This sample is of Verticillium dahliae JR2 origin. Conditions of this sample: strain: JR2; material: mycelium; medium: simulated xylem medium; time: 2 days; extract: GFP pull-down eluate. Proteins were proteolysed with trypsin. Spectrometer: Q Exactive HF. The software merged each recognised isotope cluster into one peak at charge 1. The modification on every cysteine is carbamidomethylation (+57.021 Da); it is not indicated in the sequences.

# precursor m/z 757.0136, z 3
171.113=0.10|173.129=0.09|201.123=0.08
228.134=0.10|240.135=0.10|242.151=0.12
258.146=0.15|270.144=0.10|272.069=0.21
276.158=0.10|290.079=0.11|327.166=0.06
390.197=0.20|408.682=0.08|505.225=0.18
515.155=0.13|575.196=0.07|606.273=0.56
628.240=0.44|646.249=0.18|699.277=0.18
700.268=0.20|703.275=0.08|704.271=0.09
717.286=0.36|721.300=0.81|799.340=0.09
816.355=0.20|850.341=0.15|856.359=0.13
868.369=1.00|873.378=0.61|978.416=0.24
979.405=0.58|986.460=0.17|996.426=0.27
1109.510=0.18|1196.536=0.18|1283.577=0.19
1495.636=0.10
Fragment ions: internal AV at 171.113 | internal LS-28 at 173.129 | internal LS at 201.123 | internal NL at 228.134 | internal LQ at 242.151 | y2-18 at 258.146 | b2-18 at 272.069 | y2 at 276.158 | b2 at 290.079 | y3 at 390.197 | y4 at 505.225 | b4-18 at 515.155 | y5 at 606.273 | b5-18 at 628.240 | b5 at 646.249 | b6-18 at 699.277 | b6-17 at 700.268 | y6-17 at 704.271 | b6 at 717.286 | y6 at 721.300 | b7 at 816.355 | y7 at 868.369 | b8 at 873.378 | y8-18 at 978.416 | y8-17 at 979.405 | b9 at 986.460 | y8 at 996.426 | y9 at 1109.510 | y10 at 1196.536 | y11 at 1283.577
Possible identities: {"ECENLAVGLSSLQFN[Deamidated]TDNEK": "99%"}
Theoretical neutral mass: 2268.0216 Da | Mass error: -1.2 ppm | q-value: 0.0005 | Precursor neutral mass: 2268.019 Da | Residues whose order the peaks leave open: E1-C2, E3-L5, E19-K20